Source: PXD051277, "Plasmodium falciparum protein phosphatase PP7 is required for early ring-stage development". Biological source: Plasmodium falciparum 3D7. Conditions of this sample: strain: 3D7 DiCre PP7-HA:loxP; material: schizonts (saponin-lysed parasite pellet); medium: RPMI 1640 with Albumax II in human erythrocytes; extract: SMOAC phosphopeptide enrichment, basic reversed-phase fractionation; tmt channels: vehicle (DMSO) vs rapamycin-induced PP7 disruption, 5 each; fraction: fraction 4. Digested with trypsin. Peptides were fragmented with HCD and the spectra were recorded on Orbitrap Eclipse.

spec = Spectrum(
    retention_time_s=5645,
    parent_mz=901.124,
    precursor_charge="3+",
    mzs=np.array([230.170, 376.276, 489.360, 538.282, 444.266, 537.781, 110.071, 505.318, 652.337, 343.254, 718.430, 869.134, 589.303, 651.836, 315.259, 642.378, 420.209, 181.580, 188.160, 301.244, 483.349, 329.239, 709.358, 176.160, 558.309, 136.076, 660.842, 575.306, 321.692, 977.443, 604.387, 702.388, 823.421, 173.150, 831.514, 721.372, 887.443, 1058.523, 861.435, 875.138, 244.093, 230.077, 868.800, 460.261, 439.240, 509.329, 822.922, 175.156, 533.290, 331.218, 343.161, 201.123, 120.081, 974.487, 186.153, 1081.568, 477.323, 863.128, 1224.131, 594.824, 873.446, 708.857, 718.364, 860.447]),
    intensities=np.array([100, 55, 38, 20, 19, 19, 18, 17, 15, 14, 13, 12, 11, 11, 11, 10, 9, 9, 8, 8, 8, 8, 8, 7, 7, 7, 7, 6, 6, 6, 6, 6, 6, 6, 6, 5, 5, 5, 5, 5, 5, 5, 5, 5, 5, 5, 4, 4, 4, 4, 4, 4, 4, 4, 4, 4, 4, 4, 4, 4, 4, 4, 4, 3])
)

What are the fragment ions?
{"136.076": "Y immonium", "230.170": "intact tag", "301.244": "a1", "329.239": "b1", "343.161": "int(IDN)", "376.276": "y1", "439.240": "b5^2", "444.266": "b2", "489.360": "y2", "537.781": "b7-H3PO4^2", "538.282": "b7-H3PO4^2 13C", "558.309": "b3", "604.387": "y3", "651.836": "b9-H3PO4^2", "652.337": "b9-H3PO4^2 13C", "708.857": "b10-H3PO4^2", "718.430": "y4", "721.372": "b4", "831.514": "y5", "860.447": "b5-NH3", "974.487": "b6-NH3"}

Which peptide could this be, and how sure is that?
(+229.16)-VDNYRNT(+79.97)IDNINEINDIK(+229.16) (confident, 99%)

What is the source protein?
Rhomboid-like protease (PF3D7_0506900, Q8I433), residues 260 to 277.

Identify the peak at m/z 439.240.
The peak at m/z 439.240 is the ion b5^2, which here means the first 5 residues (VDNYR), charge 2+.